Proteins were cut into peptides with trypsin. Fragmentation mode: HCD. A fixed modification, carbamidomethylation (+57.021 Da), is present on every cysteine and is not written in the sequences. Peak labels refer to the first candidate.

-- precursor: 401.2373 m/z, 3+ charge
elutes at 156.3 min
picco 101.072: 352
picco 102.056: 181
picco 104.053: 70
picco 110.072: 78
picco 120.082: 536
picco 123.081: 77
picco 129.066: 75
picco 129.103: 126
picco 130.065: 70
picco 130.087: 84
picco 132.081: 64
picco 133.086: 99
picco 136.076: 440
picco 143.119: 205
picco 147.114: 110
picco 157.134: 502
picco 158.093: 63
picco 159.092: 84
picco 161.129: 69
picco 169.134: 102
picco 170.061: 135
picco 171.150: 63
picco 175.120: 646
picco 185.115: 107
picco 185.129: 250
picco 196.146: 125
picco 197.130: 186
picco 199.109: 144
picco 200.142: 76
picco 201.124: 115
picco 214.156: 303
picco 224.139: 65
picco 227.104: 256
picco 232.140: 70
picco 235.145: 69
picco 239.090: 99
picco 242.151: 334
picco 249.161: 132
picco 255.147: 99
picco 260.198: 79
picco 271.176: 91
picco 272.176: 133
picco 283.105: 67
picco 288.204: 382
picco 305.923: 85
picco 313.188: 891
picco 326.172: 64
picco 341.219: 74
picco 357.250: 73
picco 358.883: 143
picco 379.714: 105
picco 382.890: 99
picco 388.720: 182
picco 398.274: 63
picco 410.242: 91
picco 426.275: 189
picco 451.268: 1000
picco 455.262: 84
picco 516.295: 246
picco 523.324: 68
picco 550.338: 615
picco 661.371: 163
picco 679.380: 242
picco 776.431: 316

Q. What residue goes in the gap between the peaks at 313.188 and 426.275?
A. The gap is 113.087, which matches leucine or isoleucine (L/I), residue mass 113.084.

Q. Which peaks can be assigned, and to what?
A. y(1) 175.12, y(2) 288.20, y(3) 451.27, y(4) 550.34, y(5) 679.38, y(6) 776.43, y(6)²⁺ 388.72, b(2) 185.13, b(3) 313.19, b(4) 426.28, b(5) 523.32, y(1)-NH3 158.09, y(2)-NH3 271.18, y(5)-H2O 661.37, y(6)-H2O²⁺ 379.71, a(2) 157.13, int. PE-CO 199.11, int. LQ-CO 214.16, int. PE 227.10, int. LQ 242.15, int. PEV 326.17, immonium Q 101.07, immonium E 102.06, immonium Y 136.08

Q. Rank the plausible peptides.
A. ALQIPEVYLR, probability 99%

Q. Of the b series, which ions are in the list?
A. b2, b3, b4 and b5.

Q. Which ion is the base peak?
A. The m/z 451.268 peak is y(3), meaning the last 3 residues (YLR), charge 1+.

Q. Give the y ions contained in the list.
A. y1, y2, y3, y4, y5 and y6.